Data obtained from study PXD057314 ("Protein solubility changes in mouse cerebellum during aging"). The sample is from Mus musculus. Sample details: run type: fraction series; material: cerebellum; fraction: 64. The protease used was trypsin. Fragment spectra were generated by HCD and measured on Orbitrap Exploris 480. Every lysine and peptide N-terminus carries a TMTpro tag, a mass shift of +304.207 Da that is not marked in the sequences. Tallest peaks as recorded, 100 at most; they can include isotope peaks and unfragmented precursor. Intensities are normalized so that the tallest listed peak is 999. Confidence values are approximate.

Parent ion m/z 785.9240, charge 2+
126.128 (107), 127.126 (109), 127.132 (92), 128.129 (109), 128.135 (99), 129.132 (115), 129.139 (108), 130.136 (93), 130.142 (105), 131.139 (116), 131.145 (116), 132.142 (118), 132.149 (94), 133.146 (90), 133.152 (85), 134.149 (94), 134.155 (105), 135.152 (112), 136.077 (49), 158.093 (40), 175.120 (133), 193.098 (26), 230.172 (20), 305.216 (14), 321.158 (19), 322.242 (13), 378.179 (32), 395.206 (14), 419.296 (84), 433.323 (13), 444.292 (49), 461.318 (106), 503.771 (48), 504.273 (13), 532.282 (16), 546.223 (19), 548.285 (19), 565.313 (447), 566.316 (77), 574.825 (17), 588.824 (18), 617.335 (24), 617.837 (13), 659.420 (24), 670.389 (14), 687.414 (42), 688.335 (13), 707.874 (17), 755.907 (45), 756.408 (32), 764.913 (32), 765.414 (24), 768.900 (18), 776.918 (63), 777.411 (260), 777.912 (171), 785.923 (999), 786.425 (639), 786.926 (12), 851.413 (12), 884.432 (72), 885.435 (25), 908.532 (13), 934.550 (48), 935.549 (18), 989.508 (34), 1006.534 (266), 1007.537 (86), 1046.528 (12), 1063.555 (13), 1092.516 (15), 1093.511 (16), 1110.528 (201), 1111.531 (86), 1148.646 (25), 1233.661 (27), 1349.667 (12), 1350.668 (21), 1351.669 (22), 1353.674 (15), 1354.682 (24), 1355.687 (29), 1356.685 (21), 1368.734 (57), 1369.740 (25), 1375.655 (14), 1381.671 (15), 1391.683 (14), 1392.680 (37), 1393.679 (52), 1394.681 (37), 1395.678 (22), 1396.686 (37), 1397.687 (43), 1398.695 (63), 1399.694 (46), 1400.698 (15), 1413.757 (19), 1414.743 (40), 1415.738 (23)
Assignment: RPEGFDGLGYR
Reliability: almost certain
Next best: n/a
PTMs: only the fixed ones; Precursor mass error: +7.0 ppm; Share of listed intensity explained: 83%; Bond coverage: 7 of 10; Protein match: Mitochondrial outer membrane protein SLC25A46 (Slc25a46, Q9CQS4); Residues: 5-15; Precursor neutral mass: 1569.833 Da; Order taken from the database: P2-E3, G4-D6
Peak assignments: 175.120 [y1] | 395.206 [y3] | 565.313 [y5] | 884.432 [y8] | 1110.528 [y10] | 461.318 [b1] | 687.414 [b3] | 1006.534 [b6] | 503.771 [b6^2] | 1063.555 [b7] | 532.282 [b7^2] | 588.824 [b8^2] | 1233.661 [b9] | 617.335 [b9^2] | 158.093 [y1-17] | 321.158 [y2-17] | 378.179 [y3-17] | 548.285 [y5-17] | 1092.516 [y10-18] | 1093.511 [y10-17] | 670.389 [b3-17] | 989.508 [b6-17] | 1046.528 [b7-17] | 433.323 [a1] | 659.420 [a3] | 776.918 [precursor-18^2] | 777.411 [precursor-17^2] | 785.923 [precursor^2] | 546.223 [internal PEGFD] | 136.077 [immonium Y] | 305.216 [intact tag] | 126.128 [tag reporter] | 127.126 [tag reporter] | 127.132 [tag reporter] | 128.129 [tag reporter] | 128.135 [tag reporter] | 129.132 [tag reporter] | 129.139 [tag reporter] | 130.136 [tag reporter] | 130.142 [tag reporter] | 131.139 [tag reporter] | 131.145 [tag reporter] | 132.142 [tag reporter] | 132.149 [tag reporter] | 133.146 [tag reporter] | 133.152 [tag reporter] | 134.149 [tag reporter] | 134.155 [tag reporter] | 135.152 [tag reporter] | 504.273 [b6^2 iso1] | 566.316 [y5 iso1] | 617.837 [b9^2 iso1] | 777.912 [precursor-17^2 iso1] | 786.425 [precursor^2 iso1] | 786.926 [precursor^2 iso2] | 885.435 [y8 iso1] | 1007.537 [b6 iso1] | 1111.531 [y10 iso1]